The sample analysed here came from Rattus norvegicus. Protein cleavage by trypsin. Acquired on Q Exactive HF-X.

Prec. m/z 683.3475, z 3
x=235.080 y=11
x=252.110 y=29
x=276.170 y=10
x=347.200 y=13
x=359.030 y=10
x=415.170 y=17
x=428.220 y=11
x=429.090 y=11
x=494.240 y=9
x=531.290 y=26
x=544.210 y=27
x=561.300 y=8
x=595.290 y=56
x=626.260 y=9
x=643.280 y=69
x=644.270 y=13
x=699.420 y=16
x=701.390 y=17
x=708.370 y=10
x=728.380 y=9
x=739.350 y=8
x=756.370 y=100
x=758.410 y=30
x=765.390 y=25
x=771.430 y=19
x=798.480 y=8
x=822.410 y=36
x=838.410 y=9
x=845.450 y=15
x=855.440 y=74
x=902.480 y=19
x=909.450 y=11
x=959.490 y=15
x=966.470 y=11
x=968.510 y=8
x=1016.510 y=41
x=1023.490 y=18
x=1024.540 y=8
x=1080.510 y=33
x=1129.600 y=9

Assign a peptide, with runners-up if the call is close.
NHYEVLVLGGGSGGITM[Oxidation]ATR
Estimated probability: 99%

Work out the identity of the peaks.
b2-NH3 (235.080) | b2 (252.110) | y2 (276.170) | y3 (347.200) | b3 (415.170) | b7++ (428.220) | y4 (494.240) | y5-CH4SO (531.290) | b4 (544.210) | b11-H2O++ (561.300) | y5 (595.290) | b5-NH3 (626.260) | b5 (643.280) | y7-CH4SO (701.390) | y6 (708.370) | b6-NH3 (739.350) | b6 (756.370) | y8-CH4SO (758.410) | y7 (765.390) | y8 (822.410) | b7-NH3 (838.410) | y9-CH4SO (845.450) | b7 (855.440) | y9 (909.450) | y11-CH4SO (959.490) | y10 (966.470) | b8 (968.510) | y12-CH4SO (1016.510) | y11 (1023.490) | y12 (1080.510) | y13-CH4SO (1129.600)